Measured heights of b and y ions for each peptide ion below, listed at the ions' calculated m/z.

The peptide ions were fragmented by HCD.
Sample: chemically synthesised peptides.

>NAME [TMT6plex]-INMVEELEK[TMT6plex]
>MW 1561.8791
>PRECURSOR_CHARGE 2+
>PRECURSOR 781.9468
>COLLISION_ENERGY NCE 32
# m/z;relative abundance;ion
343.254;1.00;b1
376.276;0.99;y1
457.297;0.58;b2
505.318;0.45;y2
588.338;0.63;b3
618.402;0.53;y3
687.406;0.57;b4
747.445;0.44;y4
816.449;0.41;b5
876.488;0.60;y5
945.491;0.45;b6
975.556;0.34;y6
1058.575;0.24;b7
1106.596;0.18;y7
1187.618;0.29;b8
1220.639;0.56;y8
$$$$

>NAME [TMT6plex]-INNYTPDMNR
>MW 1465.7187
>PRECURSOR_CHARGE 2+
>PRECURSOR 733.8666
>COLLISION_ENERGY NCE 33
# m/z;relative abundance;ion
175.119;0.28;y1
289.162;0.04;y2
343.254;0.32;b1
420.202;1.00;y3
457.297;0.14;b2
535.229;0.02;y4
571.340;0.22;b3
632.282;0.17;y5
835.451;0.35;b5
896.393;0.07;y7
1010.436;0.07;y8
1047.531;0.40;b7
1124.479;0.25;y9
1178.571;0.04;b8
1292.614;0.09;b9
$$$$

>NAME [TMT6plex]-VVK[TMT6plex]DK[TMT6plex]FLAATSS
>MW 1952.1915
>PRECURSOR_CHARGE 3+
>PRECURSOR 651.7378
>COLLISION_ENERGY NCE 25
# m/z;relative abundance;ion
106.050;0.02;y1
193.082;0.20;y2
294.130;0.13;y3
329.239;0.09;b1
365.167;0.07;y4
393.286;0.04;b3^2
428.307;0.04;b2
436.204;0.04;y5
450.800;1.00;b4^2
629.429;0.07;b5^2
702.963;0.07;b6^2
759.505;0.13;b7^2
763.453;0.02;y10^2
795.023;0.11;b8^2
812.987;0.09;y11^2
830.542;0.20;b9^2
881.066;0.15;b10^2
1053.614;0.15;y8
$$$$

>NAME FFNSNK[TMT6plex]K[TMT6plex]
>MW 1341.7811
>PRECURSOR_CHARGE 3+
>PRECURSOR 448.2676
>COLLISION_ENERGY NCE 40
# m/z;relative abundance;ion
295.144;0.09;b2
367.270;0.20;y2^2
376.276;0.63;y1
424.292;0.26;y3^2
467.808;0.61;y4^2
524.829;1.00;y5^2
598.364;0.20;y6^2
733.534;0.02;y2
$$$$

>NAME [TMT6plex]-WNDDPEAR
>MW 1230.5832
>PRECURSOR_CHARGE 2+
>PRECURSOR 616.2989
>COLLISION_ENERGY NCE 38
# m/z;relative abundance;ion
175.119;0.32;y1
246.156;0.90;y2
416.250;0.08;b1
472.251;1.00;y4
530.292;0.03;b2
587.278;0.05;y5
645.319;0.12;b3
760.346;0.40;b4
816.348;0.01;y7
986.442;0.04;b6
1057.479;0.01;b7
$$$$

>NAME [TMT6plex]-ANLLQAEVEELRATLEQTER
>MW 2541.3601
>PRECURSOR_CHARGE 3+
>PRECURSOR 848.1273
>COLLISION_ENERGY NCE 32
# m/z;relative abundance;ion
175.119;0.64;y1
301.207;0.25;b1
304.162;0.04;y2
405.209;0.04;y3
415.250;0.14;b2
528.334;0.27;b3
533.268;0.38;y4
552.294;0.05;y9^2
608.836;1.00;y10^2
641.418;0.29;b4
662.310;0.07;y5
673.357;0.40;y11^2
737.878;0.04;y12^2
769.477;0.26;b5
775.394;0.07;y6
787.413;0.64;y13^2
798.451;0.25;b12^2
833.970;0.04;b13^2
840.514;0.18;b6
851.934;0.05;y14^2
876.442;0.16;y7
884.494;0.14;b14^2
887.453;0.16;y15^2
941.036;0.18;b15^2
947.479;0.29;y8
951.482;0.23;y16^2
969.557;0.47;b7
1005.557;0.75;b16^2
1008.024;0.33;y17^2
1064.566;0.15;y18^2
1068.625;0.12;b8
1069.586;0.25;b17^2
1121.587;0.40;y19^2
1184.631;0.70;b19^2
1197.668;0.17;b9
1326.710;0.25;b10
$$$$

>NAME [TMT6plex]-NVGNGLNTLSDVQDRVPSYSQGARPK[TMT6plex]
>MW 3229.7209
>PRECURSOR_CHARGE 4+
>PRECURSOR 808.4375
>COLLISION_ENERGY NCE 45
# m/z;relative abundance;ion
237.168;0.04;y2^2
344.213;0.91;b1
376.276;0.47;y1
443.282;0.33;b2
473.328;1.00;y2
486.793;0.04;y7^2
500.303;0.29;b3
525.637;0.24;y12^3
568.325;0.05;y8^2
614.346;0.36;b4
639.688;0.24;y15^3
660.367;0.51;y10^2
671.367;0.89;b5
700.467;0.03;y4
709.901;0.17;y11^2
757.488;0.12;y5
784.451;0.45;b6
787.952;0.30;y12^2
816.433;0.06;y20^3
845.465;0.05;y13^2
885.547;0.06;y6
898.494;0.34;b7
909.495;0.06;y14^2
959.029;0.25;y15^2
972.579;0.12;y7
999.542;0.18;b8
1060.058;0.09;y17^2
1116.600;0.09;y18^2
1135.642;0.05;y8
1222.674;0.07;y9
1224.146;0.09;y20^2
1314.685;0.11;b11
1319.727;0.52;y10
$$$$